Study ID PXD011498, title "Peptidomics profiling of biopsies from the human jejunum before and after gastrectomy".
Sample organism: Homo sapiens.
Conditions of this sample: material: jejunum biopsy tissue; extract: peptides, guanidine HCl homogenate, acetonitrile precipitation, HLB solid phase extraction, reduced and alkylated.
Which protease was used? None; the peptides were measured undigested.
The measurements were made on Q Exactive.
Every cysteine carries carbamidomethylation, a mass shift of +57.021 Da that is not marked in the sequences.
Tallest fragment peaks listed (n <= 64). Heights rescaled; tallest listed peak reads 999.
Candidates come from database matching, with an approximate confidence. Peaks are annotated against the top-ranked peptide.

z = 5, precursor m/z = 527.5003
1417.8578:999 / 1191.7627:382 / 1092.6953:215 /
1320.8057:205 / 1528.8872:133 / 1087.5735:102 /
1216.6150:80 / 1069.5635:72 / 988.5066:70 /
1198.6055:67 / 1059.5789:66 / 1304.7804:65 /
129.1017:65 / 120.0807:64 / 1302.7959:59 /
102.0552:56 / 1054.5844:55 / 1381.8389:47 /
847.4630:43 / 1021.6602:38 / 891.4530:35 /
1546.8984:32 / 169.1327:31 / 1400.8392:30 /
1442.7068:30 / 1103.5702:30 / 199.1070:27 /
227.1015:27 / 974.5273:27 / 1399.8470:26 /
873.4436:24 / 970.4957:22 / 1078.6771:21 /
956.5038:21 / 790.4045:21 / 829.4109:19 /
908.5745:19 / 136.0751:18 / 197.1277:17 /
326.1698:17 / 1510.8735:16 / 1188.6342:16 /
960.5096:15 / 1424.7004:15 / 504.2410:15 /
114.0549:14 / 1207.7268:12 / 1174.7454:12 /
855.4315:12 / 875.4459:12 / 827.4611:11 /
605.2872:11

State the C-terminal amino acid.
Leucine or isoleucine (L/I)

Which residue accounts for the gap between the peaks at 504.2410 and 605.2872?
The interval measures 101.0462 and matches threonine (T), residue mass 101.0477.

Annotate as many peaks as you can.
102.0552	immonium E
114.0549	b1
120.0807	immonium F
169.1327	int. PV-CO
197.1277	int. PV
199.1070	int. TP
227.1015	int. EP
326.1698	int. PVE
504.2410	b4
605.2872	b5
790.4045	b7
873.4436	b8-H2O
891.4530	b8
908.5745	y7
960.5096	a9
970.4957	b9-H2O
988.5066	b9
1021.6602	y8
1059.5789	a10
1069.5635	b10-H2O
1087.5735	b10
1092.6953	y9
1174.7454	y10-NH3
1191.7627	y10
1198.6055	b11-H2O
1216.6150	b11
1302.7959	y11-H2O
1320.8057	y11
1399.8470	y12-H2O
1400.8392	y12-NH3
1417.8578	y12
1424.7004	b13-H2O
1442.7068	b13
1528.8872	y13-H2O
1546.8984	y13

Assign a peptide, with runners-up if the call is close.
(+42.01)-AFKDTGKTPVEPEVAIHRIRITL
Probability correct: 0.99

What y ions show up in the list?
y7, y8, y9, y10, y11, y12 and y13.

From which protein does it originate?
Small ribosomal subunit protein uS10 (RPS20, P60866), residues 2 to 24.

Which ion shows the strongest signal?
That's y12 at m/z 1417.8578, in other words the last 12 residues (PEVAIHRIRITL), charge 1+.